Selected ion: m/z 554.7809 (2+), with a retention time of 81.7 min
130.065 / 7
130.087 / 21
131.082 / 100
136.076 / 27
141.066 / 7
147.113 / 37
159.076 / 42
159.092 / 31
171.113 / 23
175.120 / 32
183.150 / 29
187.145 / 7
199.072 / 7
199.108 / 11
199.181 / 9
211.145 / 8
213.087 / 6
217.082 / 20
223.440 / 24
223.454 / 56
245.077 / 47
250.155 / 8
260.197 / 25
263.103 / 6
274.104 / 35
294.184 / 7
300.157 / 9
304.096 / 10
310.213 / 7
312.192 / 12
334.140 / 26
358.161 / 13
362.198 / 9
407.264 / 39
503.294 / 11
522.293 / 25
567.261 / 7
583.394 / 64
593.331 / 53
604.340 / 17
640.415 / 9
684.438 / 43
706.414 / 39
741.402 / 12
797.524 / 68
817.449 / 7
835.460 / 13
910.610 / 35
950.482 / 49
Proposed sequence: SADELADFLK - 99%
Molecular formula: C49H77N11O18
Bond coverage: 8 of 9
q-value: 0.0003
From protein: Proline iminopeptidase (KK1_030705, A0A151RYG6)
Protein's organism: Cajanus cajan
Order taken from the database: S1-A2
Assigned peaks: 130.087 [y1-NH3+], 131.082 [a2+], 141.066 [b2-H2O+], 147.113 [y1+], 159.076 [b2+], 217.082 [internal DE-CO], 245.077 [internal DE], 260.197 [y2+], 263.103 [internal DF], 274.104 [b3+], 300.157 [internal LAD], 334.140 [internal ADF], 358.161 [internal DEL], 407.264 [y3+], 522.293 [y4+], 593.331 [y5+], 706.414 [y6+], 817.449 [y7-H2O+], 835.460 [y7+], 950.482 [y8+]

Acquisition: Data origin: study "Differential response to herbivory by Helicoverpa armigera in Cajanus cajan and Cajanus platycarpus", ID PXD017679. Origin (species): Cajanus cajan. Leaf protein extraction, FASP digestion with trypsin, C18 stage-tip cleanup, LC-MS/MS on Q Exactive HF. Conditions of this sample: material: leaf. Protease used: trypsin. Instrument: Q Exactive HF.